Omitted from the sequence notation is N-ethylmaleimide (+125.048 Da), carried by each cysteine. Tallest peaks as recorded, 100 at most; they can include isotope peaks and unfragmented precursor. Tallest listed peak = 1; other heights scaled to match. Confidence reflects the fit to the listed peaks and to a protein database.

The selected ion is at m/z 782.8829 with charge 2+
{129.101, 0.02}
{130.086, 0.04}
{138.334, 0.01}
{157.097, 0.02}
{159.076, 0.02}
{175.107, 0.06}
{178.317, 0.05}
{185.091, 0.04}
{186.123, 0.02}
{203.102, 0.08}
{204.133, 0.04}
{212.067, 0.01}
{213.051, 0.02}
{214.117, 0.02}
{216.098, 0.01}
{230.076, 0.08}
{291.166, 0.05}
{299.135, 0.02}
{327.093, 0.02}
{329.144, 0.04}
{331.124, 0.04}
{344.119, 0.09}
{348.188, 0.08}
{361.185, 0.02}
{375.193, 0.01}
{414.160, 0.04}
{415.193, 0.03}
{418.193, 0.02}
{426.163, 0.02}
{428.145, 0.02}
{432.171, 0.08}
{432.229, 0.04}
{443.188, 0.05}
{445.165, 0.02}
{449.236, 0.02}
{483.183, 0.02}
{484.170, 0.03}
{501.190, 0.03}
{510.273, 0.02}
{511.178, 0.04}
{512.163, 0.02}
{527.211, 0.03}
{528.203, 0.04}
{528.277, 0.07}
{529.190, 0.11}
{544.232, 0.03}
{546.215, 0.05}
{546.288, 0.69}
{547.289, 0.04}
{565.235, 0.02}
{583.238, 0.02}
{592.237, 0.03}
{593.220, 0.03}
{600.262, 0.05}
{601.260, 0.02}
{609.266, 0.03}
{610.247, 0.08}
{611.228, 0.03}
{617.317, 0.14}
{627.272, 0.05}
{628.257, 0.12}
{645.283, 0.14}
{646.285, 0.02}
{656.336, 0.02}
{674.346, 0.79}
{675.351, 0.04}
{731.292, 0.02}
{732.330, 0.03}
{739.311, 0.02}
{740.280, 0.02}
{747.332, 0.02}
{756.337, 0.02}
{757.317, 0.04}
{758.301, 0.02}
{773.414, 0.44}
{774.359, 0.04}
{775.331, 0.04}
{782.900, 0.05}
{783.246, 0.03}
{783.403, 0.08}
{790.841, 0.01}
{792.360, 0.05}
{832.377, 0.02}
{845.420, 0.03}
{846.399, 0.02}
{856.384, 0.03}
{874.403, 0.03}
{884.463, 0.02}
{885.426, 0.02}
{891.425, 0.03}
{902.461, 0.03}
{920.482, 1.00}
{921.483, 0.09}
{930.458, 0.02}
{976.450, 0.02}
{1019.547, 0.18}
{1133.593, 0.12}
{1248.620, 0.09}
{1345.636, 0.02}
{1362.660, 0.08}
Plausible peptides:
#1 TTNDNVFVGAPTGSGK | 99%
Mods: none; Mass error: -1.1 ppm; Precursor neutral mass: 1563.751 Da; Residues whose order the peaks leave open: G15-K16
Labelled peaks: y1-18 129.101, y1-17 130.086, internal VG 157.097, internal TG 159.076, a2 175.107, b2-18 185.091, y2-18 186.123, b2 203.102, y2 204.133, internal NV 214.117, internal TN 216.098, internal ND 230.076, y3 291.166, b3-18 299.135, internal DNV 329.144, internal TND 331.124, internal NDN 344.119, y4 348.188, internal NVF 361.185, b4-18 414.160, b4 432.171, internal NDNV 443.188, internal TNDN 445.165, y5 449.236, y11^2 510.273, b5-18 528.203, y6-18 528.277, b5-17 529.190, b5 546.215, y6 546.288, y6 isotope 547.289, y7 617.317, b6-18 627.272, b6-17 628.257, b6 645.283, b6 isotope 646.285, y8-18 656.336, y8 674.346, y8 isotope 675.351, y9 773.414, b7-17 775.331, b7 792.360, b8-17 874.403, b8 891.425, y10-18 902.461, y10 920.482, y10 isotope 921.483, y11 1019.547, y12 1133.593, y13 1248.620, y14-17 1345.636, y14 1362.660

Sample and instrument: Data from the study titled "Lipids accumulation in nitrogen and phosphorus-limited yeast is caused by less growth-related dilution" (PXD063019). The study covers Yarrowia lipolytica and Rhodotorula toruloides. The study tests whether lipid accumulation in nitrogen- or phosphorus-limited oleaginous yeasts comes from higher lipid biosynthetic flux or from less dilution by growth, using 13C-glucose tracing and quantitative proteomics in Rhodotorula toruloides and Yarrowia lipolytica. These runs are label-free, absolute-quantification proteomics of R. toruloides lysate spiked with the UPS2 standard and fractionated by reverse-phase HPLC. Sample details: strain: IFO0880; material: cells; method: label-free data-dependent acquisition, Orbitrap Fusion Lumos. Protein digestion was performed with trypsin. The experiment used HCD for fragmentation.